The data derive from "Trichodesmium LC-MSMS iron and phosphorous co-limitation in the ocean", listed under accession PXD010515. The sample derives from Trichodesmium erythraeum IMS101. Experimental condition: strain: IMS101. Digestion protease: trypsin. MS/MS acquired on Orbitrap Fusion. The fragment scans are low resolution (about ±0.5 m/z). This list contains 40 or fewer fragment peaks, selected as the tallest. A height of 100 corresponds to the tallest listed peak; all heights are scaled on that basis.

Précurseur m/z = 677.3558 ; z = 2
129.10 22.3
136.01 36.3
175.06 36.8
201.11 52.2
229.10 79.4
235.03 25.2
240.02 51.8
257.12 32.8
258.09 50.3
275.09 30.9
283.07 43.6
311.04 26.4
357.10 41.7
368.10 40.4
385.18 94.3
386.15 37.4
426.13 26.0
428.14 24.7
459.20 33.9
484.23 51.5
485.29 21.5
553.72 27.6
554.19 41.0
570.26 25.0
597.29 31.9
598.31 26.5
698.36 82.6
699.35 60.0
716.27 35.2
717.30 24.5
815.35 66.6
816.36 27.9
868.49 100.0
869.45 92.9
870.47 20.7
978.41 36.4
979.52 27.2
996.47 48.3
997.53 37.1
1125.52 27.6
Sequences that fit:
1. IDFYVEQAIQK	99%
Elemental formula: C63H96N14O19
Monoisotopic mass: 1352.6976 Da
Intensity explained: 31%
Backbone bonds with an ion: 6 of 10
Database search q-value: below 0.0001
From protein: Circadian clock oscillator protein KaiA (Tery_3803, Q10Y26)
Residues: 151-161
Species: Trichodesmium erythraeum
Observed mass: 1352.697 Da
Order not shown by the fragments: I1-D2, E6-Q7, A8-I9, Q10-K11
Explained peaks:
129.10 22.3 y1-H2O
136.01 36.3 Imm-Y
175.06 36.8 ?
201.11 52.2 a2
229.10 79.4 b2
235.03 25.2 ?
240.02 51.8 ?
257.12 32.8 y2-H2O
258.09 50.3 ?
275.09 30.9 y2
283.07 43.6 ?
311.04 26.4 ?
357.10 41.7 ?
368.10 40.4 ?
385.18 94.3 ?
386.15 37.4 ?
426.13 26.0 ?
428.14 24.7 ?
459.20 33.9 y4
484.23 51.5 ?
485.29 21.5 ?
553.72 27.6 ?
554.19 41.0 ?
570.26 25.0 y5-NH3
597.29 31.9 ?
598.31 26.5 ?
698.36 82.6 ?
699.35 60.0 ?
716.27 35.2 y6
717.30 24.5 ?
815.35 66.6 y7
816.36 27.9 y7 iso1
868.49 100.0 ?
869.45 92.9 ?
870.47 20.7 ?
978.41 36.4 y8
979.52 27.2 y8 iso1
996.47 48.3 ?
997.53 37.1 ?
1125.52 27.6 y9